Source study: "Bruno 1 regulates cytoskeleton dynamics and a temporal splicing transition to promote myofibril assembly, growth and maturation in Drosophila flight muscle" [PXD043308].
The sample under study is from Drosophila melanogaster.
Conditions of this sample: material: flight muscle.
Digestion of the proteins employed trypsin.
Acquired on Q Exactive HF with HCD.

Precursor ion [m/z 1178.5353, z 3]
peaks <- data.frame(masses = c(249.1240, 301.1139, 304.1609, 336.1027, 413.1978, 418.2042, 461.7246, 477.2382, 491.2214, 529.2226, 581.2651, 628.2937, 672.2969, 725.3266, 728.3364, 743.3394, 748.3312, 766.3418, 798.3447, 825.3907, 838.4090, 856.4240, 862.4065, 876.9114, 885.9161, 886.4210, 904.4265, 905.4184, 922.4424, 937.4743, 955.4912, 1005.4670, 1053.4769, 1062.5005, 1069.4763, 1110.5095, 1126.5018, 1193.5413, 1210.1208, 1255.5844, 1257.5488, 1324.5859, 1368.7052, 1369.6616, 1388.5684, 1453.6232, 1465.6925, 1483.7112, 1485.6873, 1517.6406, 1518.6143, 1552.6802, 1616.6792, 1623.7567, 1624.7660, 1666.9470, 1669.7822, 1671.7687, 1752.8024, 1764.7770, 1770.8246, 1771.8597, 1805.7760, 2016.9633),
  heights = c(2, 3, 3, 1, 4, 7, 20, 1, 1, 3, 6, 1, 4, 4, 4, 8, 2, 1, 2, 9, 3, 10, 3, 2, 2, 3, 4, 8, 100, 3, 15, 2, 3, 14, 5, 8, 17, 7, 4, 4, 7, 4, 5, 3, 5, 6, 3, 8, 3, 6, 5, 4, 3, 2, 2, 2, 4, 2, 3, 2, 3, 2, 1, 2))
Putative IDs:
1. EIEHYALVGDQLDWTFVEMMGM(+15.99)PPFYNER | likely, 75%
2. EIEHYALVGDQLDWTFVEMM(+15.99)GMPPFYNER | unlikely, 20%
The doubt is over which residue is modified.
Neutral mass: 3532.584 Da
Fragment matches, taking the likeliest candidate: 249.12: int TF, 301.11: int GDQ, 304.16: y2, 336.10: int MGM(+15.99), 413.20: y6^2, 418.20: y3, 461.72: y7^2, 491.22: b4-H2O, 581.27: y4, 628.29: b11^2, 672.30: b5, 725.33: b6-H2O, 728.34: y5, 743.34: b6, 748.33: int PPFYNE, 825.39: y6, 838.41: b7-H2O, 856.42: b7, 876.91: b15-H2O^2, 885.92: b15^2, 886.42: b15^2 13C, 904.43: y7-H2O, 905.42: y7-NH3, 922.44: y7, 937.47: b8-H2O, 955.49: b8, 1062.50: y9-CH4SO, 1069.48: y8, 1126.50: y9, 1193.54: y10-CH4SO, 1255.58: b11, 1257.55: y10, 1324.59: y11-CH4SO, 1368.71: b12, 1388.57: y11, 1453.62: y12-CH4SO, 1465.69: b13-H2O, 1483.71: b13, 1517.64: y12, 1616.68: y13, 1669.78: b14, 1752.80: b15-H2O, 1770.82: b15, 2016.96: b17